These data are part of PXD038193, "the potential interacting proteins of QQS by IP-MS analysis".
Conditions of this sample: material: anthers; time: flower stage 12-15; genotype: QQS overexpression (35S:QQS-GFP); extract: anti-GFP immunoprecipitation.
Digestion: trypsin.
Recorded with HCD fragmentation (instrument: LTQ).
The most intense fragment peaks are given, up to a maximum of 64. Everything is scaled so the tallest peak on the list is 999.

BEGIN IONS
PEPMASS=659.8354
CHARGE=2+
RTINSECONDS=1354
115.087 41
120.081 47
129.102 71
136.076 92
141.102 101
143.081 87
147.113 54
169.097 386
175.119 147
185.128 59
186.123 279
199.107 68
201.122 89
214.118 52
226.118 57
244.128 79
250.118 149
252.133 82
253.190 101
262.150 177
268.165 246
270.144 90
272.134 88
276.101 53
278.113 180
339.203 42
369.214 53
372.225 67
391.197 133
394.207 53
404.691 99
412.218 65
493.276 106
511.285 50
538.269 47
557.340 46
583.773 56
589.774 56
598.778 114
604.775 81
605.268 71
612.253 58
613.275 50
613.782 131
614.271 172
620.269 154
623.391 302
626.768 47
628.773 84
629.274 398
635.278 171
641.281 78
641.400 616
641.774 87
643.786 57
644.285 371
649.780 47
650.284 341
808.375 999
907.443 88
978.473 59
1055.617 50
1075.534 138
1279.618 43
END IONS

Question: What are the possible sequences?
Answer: AATPAVPVGGC[+57.0215]YR
Confidence: 0.99

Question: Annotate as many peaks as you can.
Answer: 115.087 (a2+) | 136.076 (immonium Y) | 143.081 (b2+) | 175.119 (y1+) | 214.118 (VGG internal) | 226.118 (b3-H2O+) | 244.128 (b3+) | 252.133 (ATP-H2O internal) | 268.165 (PAV internal) | 270.144 (ATP internal) | 369.214 (TPAV internal) | 394.207 (b5-H2O+) | 404.691 (y7++) | 412.218 (b5+) | 493.276 (b6-H2O+) | 511.285 (b6+) | 538.269 (y10++) | 612.253 (y5+) | 808.375 (y7+) | 907.443 (y8+) | 978.473 (y9+) | 1075.534 (y10+)

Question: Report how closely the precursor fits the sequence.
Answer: The computed m/z is 659.8323; the error is therefore +4.8 ppm.